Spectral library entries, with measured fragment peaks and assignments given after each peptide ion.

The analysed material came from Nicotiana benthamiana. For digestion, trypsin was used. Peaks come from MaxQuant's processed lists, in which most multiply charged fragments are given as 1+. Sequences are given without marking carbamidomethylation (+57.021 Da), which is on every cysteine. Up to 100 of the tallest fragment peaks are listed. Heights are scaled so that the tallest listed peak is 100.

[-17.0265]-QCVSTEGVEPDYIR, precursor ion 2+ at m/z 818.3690
    663.345 / 100 (y5)
    948.477 / 89 (y8)
    792.387 / 88 (y6)
    371.138 / 61 (b3)
    1032.571 / 59
    1077.521 / 48 (y9)
    272.070 / 40 (b2)
    175.119 / 23 (y1)
    1178.568 / 23 (y10)
    410.171 / 22
    458.171 / 22 (b4)
    523.195 / 20
    1265.598 / 19 (y11)
    891.454 / 18 (y7)
    451.266 / 18 (y3)
    343.143 / 16 (a3)
    1229.581 / 15
    1616.728 / 14
    670.249 / 13 (b6-H2O)
    541.206 / 12 (b5-H2O)
    440.159 / 12 (b4-H2O)
    280.129 / 12
    129.102 / 11
    885.506 / 11
    1572.694 / 11
    573.233 / 11
    745.280 / 10 (b7)
    1190.641 / 10
    375.150 / 9 (int STEG)
    120.081 / 8
    774.382 / 8 (y6-H2O)
    252.134 / 8
    288.203 / 7 (y2)
    136.075 / 7 (Y immonium)
    801.435 / 7
    169.097 / 7 (int VS-H2O)
    1604.726 / 6
    709.262 / 6
    263.103 / 6
    864.486 / 6
    147.113 / 6
    246.181 / 6
    288.119 / 6 (int TEG)
    409.245 / 6
    652.239 / 6
    187.108 / 5 (int VS)
    474.220 / 5
    727.272 / 5 (b7-H2O)
    1590.709 / 5
    143.118 / 5
    171.076 / 5 (int ST-H2O)
    951.486 / 5
    244.075 / 5 (a2)
    357.141 / 5
    789.455 / 4
    228.134 / 4
    935.522 / 4
    1059.508 / 4 (y9-H2O)
    248.160 / 4
    131.081 / 4
    171.113 / 4
    703.378 / 4
    300.119 / 4
    697.887 / 4
    646.323 / 4 (y5-NH3)
    339.130 / 4
    199.180 / 3
    785.421 / 3
    110.071 / 3
    796.854 / 3
    141.102 / 3
    1016.485 / 3
    456.211 / 3
    243.134 / 3
    1188.597 / 3
    1586.716 / 3
    187.144 / 3
    215.139 / 3
    1247.599 / 3 (y11-H2O)
    231.097 / 3 (int TE)
    189.087 / 3 (int ST)
    282.108 / 3
    556.314 / 3
    1133.520 / 3
    101.071 / 3 (Q immonium)
    130.086 / 3
    1408.675 / 3
    559.218 / 3 (b5)
    226.119 / 3
    240.134 / 3
    438.198 / 2
    242.150 / 2
    1236.623 / 2
    213.087 / 2 (int PD)
    159.076 / 2
    216.098 / 2
    201.123 / 2
    129.066 / 2
    410.203 / 2
    622.327 / 2
Confidence: firm